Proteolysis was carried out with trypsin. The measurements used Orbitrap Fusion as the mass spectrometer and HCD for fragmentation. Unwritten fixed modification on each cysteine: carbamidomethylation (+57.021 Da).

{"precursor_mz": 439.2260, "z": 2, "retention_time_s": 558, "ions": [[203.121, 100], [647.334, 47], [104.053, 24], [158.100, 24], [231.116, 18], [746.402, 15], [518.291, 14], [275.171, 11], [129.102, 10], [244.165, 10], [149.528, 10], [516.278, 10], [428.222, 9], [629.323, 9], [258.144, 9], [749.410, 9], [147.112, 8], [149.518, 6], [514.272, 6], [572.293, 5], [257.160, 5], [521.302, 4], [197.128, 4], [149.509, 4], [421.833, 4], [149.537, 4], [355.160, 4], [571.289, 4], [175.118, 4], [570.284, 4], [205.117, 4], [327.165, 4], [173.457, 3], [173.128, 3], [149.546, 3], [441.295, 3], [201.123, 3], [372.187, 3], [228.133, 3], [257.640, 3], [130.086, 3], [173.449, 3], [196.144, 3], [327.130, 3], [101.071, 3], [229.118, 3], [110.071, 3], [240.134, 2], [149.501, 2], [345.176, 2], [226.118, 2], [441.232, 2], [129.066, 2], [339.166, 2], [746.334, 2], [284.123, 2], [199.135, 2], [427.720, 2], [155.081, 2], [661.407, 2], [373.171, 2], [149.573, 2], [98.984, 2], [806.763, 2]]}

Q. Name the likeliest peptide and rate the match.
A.
1) MVEGSVQK (almost certain, 99%)

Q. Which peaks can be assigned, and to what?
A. Q immonium (101.07); M immonium (104.05); y1-H2O (129.10); y1-NH3 (130.09); y1 (147.11); internal VE-CO (201.12); a2 (203.12); internal VQ (228.13); internal VE (229.12); b2 (231.12); y2-H2O (257.16); y2-NH3 (258.14); y2 (275.17); internal GSVQ (372.19); internal VEGS (373.17); y5 (518.29); y6-H2O (629.32); y6 (647.33); y7 (746.40)

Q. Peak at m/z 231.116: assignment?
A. The identity of the m/z 231.116 peak is b2: the first 2 residues (MV), charge 1+.

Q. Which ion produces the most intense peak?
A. m/z: 203.121 | Ion: a2 | Description: the first 2 residues (MV), charge 1+, minus CO

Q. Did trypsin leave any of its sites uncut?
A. No.

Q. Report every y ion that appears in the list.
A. y1, y2, y5, y6 and y7.